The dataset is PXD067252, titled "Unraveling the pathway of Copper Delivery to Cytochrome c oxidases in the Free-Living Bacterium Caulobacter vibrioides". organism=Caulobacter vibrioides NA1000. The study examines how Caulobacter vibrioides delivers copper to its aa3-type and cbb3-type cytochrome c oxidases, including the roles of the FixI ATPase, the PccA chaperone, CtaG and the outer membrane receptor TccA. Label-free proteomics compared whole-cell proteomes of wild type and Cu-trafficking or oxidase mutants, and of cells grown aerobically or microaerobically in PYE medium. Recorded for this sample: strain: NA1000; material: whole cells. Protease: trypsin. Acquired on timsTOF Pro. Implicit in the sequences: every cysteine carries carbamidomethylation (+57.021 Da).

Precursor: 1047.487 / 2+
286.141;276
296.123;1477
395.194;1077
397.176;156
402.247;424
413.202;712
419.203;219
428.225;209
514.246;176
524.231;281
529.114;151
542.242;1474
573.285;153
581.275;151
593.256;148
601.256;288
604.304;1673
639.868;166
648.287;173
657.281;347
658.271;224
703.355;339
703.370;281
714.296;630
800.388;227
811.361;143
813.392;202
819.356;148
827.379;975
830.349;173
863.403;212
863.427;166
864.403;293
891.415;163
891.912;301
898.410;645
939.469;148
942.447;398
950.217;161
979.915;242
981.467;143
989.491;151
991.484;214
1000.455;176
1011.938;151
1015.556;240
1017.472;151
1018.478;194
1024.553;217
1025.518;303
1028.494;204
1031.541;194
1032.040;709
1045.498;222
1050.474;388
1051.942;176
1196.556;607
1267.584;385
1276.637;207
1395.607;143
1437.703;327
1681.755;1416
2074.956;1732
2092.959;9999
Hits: {"DPTVEN(deam)GLAFWCVSDNLR": "high"}
Modified residues: deamidation on N6; Formula: C91H136N24O31S; Calculated mass: 2092.9524 Da; Matched intensity: 40%; Bonds covered: 11 of 17; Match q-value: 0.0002; From protein: Aspartate-semialdehyde dehydrogenase (asd, A0A0H3C356); Residues: 299-316
Annotation: 286.141 -> a3, 296.123 -> b3-18, 395.194 -> b4-18, 402.247 -> y3, 413.202 -> b4, 524.231 -> b5-18, 542.242 -> b5, 593.256 -> internal-FWCV, 604.304 -> y5, 657.281 -> b6, 703.370 -> y6, 714.296 -> b7, 827.379 -> b8, 863.403 -> y7, 898.410 -> b9, 981.467 -> y17-17(2+), 1045.498 -> b10, 1196.556 -> y9, 1267.584 -> y10, 1437.703 -> y12, 1681.755 -> y14